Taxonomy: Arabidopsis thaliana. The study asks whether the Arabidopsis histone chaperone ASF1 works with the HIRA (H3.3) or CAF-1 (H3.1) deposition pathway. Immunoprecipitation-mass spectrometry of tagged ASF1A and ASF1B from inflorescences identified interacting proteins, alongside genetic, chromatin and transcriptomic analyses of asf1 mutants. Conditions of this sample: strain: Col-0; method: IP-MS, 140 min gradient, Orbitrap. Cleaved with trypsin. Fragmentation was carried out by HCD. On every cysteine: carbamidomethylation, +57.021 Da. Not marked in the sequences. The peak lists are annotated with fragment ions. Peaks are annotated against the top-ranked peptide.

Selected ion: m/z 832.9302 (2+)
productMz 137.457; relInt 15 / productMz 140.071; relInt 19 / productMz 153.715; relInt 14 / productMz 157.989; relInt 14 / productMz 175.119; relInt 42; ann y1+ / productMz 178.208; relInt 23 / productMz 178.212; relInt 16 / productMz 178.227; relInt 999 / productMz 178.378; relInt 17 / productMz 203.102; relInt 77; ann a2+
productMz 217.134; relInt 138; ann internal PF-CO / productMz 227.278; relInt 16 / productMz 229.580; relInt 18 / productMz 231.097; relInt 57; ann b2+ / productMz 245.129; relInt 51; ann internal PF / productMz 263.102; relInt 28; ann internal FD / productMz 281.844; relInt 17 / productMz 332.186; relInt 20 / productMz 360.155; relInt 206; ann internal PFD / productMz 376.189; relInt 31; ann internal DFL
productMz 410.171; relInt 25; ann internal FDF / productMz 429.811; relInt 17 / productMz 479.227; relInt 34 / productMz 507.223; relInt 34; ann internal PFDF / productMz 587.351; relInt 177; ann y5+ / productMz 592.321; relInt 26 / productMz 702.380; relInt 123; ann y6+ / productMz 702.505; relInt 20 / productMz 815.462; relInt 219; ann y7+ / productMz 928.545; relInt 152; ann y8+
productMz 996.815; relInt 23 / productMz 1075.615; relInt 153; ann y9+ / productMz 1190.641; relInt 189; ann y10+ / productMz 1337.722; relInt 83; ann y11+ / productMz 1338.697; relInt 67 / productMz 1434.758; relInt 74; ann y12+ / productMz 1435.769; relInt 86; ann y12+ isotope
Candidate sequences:
- TEPFDFLIDGELIR (99%)
Calculated monoisotopic mass: 1663.8457 Da; Error: +0.1 ppm; Share of listed intensity explained: 59%; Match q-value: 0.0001; Measured neutral mass: 1663.846 Da; Residues whose order the peaks leave open: T1-E2, G10-I13